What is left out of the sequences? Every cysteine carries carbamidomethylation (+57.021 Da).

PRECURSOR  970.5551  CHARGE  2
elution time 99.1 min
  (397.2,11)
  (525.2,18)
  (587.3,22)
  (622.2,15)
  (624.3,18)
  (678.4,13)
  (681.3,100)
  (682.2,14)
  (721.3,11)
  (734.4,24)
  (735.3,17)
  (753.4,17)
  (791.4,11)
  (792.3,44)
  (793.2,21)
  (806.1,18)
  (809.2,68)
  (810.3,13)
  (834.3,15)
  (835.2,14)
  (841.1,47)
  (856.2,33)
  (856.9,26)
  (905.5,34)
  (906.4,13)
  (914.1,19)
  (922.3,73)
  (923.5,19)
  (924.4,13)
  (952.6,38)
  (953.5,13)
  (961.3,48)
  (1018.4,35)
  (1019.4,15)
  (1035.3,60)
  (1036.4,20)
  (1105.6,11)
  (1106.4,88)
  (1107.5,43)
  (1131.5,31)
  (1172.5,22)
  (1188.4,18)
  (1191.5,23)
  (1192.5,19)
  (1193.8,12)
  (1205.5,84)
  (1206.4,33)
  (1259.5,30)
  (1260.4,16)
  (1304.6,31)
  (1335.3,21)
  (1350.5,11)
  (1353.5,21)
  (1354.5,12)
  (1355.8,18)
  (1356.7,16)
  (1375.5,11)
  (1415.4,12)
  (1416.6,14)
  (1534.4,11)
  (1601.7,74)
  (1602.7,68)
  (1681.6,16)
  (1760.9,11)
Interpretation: LPQPEAVVALLQGVQTDR(+6)
Match probability: 99%
Other candidates: -
Formula: C79[13C]6H144N24O27; Calculated monoisotopic mass: 1939.0834 Da; Precursor error: +6.3 ppm; Share of listed intensity explained: 62%; Bond coverage: 12 of 17; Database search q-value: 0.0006; Source protein: Protein scribble homolog (Scrib, Q80U72); Position in protein: 618-635; Neutral mass: 1939.096 Da; Stretches of unproven order: P2-Q3, P4-E5, Q15-R18
Peak identities:
* 525.2 = y4+
* 624.3 = y5+
* 681.3 = y6+
* 809.2 = y7+
* 922.3 = y8+
* 1035.3 = y9+
* 1106.4 = y10+
* 1205.5 = y11+
* 1304.6 = y12+
* 1375.5 = y13+
* 1601.7 = y15+
* 914.1 = y17++
* 834.3 = b8+
* 905.5 = b9+
* 1018.4 = b10+
* 1131.5 = b11+
* 1259.5 = b12+
* 961.3 = precursor-H2O++
* 682.2 = y6+ iso1
* 810.3 = y7+ iso1
* 906.4 = b9+ iso1
* 923.5 = y8+ iso1
* 1019.4 = b10+ iso1
* 1036.4 = y9+ iso1
* 1107.5 = y10+ iso1
* 1206.4 = y11+ iso1
* 1260.4 = b12+ iso1
* 1602.7 = y15+ iso1

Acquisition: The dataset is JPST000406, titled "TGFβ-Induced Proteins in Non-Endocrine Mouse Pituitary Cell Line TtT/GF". Material from Mus musculus was analysed. Sample conditions: strain: TtT/GF; material: cultured cells; silac mix: vehicle (light) and SB431542 TGFβ receptor I inhibitor (heavy); fraction: fraction 3. Proteins were digested with trypsin. Run on LTQ Orbitrap. The fragment scans are low resolution (about ±0.5 m/z).